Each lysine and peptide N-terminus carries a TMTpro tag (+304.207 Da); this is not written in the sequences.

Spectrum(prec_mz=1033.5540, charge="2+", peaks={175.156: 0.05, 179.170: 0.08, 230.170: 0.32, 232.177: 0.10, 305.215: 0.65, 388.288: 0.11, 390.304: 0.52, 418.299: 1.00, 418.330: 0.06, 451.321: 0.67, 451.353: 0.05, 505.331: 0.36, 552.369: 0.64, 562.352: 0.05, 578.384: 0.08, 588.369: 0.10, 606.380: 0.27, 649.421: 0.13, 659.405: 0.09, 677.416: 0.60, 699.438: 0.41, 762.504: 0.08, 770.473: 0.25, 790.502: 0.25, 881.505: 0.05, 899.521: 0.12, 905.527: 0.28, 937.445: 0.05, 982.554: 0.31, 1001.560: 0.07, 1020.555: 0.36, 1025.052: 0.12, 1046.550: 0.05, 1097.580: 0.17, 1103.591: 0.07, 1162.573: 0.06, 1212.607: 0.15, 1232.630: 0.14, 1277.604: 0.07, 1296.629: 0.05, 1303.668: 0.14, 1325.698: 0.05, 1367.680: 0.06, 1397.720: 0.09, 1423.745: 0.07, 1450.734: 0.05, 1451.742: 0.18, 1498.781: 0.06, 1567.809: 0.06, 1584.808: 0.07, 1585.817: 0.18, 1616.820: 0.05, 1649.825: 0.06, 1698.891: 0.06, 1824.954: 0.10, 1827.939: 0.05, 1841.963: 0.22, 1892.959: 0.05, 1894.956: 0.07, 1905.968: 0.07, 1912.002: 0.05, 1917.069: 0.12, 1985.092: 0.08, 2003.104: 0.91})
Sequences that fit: {"ISTAIDDM(+15.99)EAFTK": 0.99}
Formula: C78[13C]14H150N16[15N]4O30S
Error: +1.7 ppm
Share of listed intensity explained: 69%
Protein's organism: Mus musculus
Observed mass: 2065.093 Da
Residues whose order the peaks leave open: none
Peak identities:
mz,ion
418.299,b1
451.321,y1
305.215,tag ion
552.369,y2
677.416,b4
390.304,a1
699.438,y3
1020.555,b7
505.331,b2
982.554,y6-CH4SO
905.527,b6
606.380,b3
770.473,y4
790.502,b5
1097.580,y7-CH4SO
1212.607,y8-CH4SO
1232.630,b9-CH4SO
1303.668,b10-CH4SO
649.421,a4
899.521,y5
588.369,b3-H2O
659.405,b4-H2O
762.504,a5
578.384,a3
1001.560,precursor-CH4SO^2
1584.808,y12-CH4SO
1103.591,b8-CH4SO
1367.680,b10
1296.629,b9
881.505,y5-H2O
1450.734,b11-CH4SO
1325.698,y9-CH4SO
1046.550,y6

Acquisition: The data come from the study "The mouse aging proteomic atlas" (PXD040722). Organism(s): Mus musculus. Recorded for this sample: strain: C57BL/6J; genotype: wild type; mixed in run: ages 6, 15, 24 and 30 months. The sample was digested using trypsin. The measurements were made on Orbitrap Fusion Lumos.